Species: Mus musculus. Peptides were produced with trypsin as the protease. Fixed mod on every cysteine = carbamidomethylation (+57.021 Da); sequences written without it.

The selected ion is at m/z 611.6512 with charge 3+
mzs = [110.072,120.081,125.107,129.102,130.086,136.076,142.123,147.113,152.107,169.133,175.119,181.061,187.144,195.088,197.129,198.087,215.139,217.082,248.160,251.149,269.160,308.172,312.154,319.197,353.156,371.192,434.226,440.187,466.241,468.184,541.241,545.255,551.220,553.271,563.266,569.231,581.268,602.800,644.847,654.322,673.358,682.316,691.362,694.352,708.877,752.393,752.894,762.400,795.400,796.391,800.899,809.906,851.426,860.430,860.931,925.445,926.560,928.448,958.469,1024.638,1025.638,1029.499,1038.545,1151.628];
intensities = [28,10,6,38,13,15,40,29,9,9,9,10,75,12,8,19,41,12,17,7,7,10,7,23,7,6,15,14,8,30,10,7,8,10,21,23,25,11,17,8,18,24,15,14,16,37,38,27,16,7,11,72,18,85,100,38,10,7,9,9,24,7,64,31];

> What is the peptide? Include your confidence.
{"ITDSAGHILYAKEDATK": 0.99}

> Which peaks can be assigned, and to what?
ion	m/z
y16^2+i	860.931
y16^2	860.430
a2	187.144
y15^2	809.906
y9	1038.545
b2	215.139
y1-18	129.102
y14^2+i	752.894
y14^2	752.393
y10	1151.628
y1	147.113
Imm-H	110.072
y7	762.400
b7	682.316
y3	319.197
y5	563.266
y12^2	673.358
y16-18^2	851.426
y2	248.160
y11^2	644.847
y13^2	708.877
b8	795.400
y4	434.226
y6	691.362
Imm-Y	136.076
y1-17	130.086
internal GH	195.088
internal TD	217.082
y15-18^2	800.899
internal GHI	308.172
b2-18	197.129
a7	654.322
b6	545.255
internal SAGH	353.156
b3-18	312.154
internal HI	251.149

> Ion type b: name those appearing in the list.
b2, b6, b7 and b8.